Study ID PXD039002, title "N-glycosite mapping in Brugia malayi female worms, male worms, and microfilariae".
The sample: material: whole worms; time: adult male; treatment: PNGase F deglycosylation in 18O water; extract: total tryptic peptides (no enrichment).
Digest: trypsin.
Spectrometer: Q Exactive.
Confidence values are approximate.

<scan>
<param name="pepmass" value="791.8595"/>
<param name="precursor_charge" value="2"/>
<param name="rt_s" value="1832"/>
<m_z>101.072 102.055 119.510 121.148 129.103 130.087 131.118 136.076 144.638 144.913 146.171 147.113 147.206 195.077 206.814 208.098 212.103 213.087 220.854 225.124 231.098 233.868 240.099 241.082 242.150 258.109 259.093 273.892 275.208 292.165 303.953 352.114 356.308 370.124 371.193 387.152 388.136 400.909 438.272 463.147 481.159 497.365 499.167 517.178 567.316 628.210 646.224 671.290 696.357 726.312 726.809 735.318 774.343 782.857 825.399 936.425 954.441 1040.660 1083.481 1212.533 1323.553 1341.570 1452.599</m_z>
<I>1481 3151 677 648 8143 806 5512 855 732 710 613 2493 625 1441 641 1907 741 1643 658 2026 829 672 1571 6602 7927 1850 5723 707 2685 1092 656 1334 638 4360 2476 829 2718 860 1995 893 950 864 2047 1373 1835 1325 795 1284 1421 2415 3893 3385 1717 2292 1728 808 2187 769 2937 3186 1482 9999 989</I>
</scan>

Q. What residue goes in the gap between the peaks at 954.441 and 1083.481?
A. Delta = 129.040; match: glutamate (E) (residue mass 129.043).

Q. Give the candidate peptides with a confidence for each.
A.
1. IQEEEEEEEYKK [near certain]

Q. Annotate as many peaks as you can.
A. 101.072 = imm. Q; 102.055 = imm. E; 129.103 = y1-H2O; 130.087 = y1-NH3; 136.076 = imm. Y; 147.113 = y1; 225.124 = b2-NH3; 231.098 = EE-CO internal; 240.099 = QE-H2O internal; 241.082 = EE-H2O internal; 242.150 = b2; 258.109 = QE internal; 259.093 = EE internal; 275.208 = y2; 292.165 = YK internal; 370.124 = EEE-H2O internal; 371.193 = b3; 387.152 = QEE internal; 388.136 = EEE internal; 438.272 = y3; 517.178 = EEEE internal; 567.316 = y4; 671.290 = y10++; 696.357 = y5; 726.312 = y11-H2O++; 726.809 = y11-NH3++; 735.318 = y11++; 782.857 = prec-H2O++; 825.399 = y6; 936.425 = y7-H2O; 954.441 = y7; 1083.481 = y8; 1212.533 = y9; 1323.553 = y10-H2O; 1341.570 = y10; 1452.599 = y11-NH3

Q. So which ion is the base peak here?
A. The ion y10 gives the peak at m/z 1341.570; it corresponds to the last 10 residues (EEEEEEEYKK), charge 1+.

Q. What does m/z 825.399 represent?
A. The annotation at m/z 825.399 is y6, which stands for the last 6 residues (EEEYKK), charge 1+.

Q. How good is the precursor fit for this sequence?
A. Expected m/z 791.8596; deviation -0.1 ppm.

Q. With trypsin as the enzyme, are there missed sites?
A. No cut occurred after K11, so the count is 1.